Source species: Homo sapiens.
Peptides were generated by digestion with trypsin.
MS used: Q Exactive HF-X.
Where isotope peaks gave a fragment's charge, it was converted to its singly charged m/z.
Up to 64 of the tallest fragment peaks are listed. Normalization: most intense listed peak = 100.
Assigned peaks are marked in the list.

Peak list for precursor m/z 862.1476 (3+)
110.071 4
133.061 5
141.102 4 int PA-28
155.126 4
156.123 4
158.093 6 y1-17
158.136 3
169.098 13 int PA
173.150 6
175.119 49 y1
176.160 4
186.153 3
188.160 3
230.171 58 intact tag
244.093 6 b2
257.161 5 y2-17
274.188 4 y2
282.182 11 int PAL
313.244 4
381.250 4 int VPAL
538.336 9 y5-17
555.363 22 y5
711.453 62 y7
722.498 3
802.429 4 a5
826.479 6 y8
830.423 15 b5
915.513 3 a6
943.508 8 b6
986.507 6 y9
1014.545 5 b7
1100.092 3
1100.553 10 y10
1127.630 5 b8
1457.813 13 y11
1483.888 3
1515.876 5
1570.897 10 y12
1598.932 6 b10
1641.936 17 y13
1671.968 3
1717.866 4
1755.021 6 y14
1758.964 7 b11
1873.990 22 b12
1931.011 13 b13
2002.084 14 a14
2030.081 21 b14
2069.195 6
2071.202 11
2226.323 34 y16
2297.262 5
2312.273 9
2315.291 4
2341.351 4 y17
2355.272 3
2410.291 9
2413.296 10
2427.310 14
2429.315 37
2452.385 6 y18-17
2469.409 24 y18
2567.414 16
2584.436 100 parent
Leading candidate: DQDNK(tmt)IAIK(tmt)NC(cam)DGVPALVR (confident, 99%)
Modifications: a TMT 6/10/11-plex tag on K5, a TMT 6/10/11-plex tag on K9 and carbamidomethylation on C11; Chemical formula: C105[13C]8H192N30[15N]2O34S; Calculated mass: 2583.4209 Da; Mass error: +0.0 ppm; Share of listed intensity explained: 77%; Bond coverage: 15 of 18; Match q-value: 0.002; From protein: Catenin delta-1 (CTNND1, O60716); Residues: 440-458; Measured neutral mass: 2583.421 Da; Order not fixed by the main ion series: N4-K5, P15-L17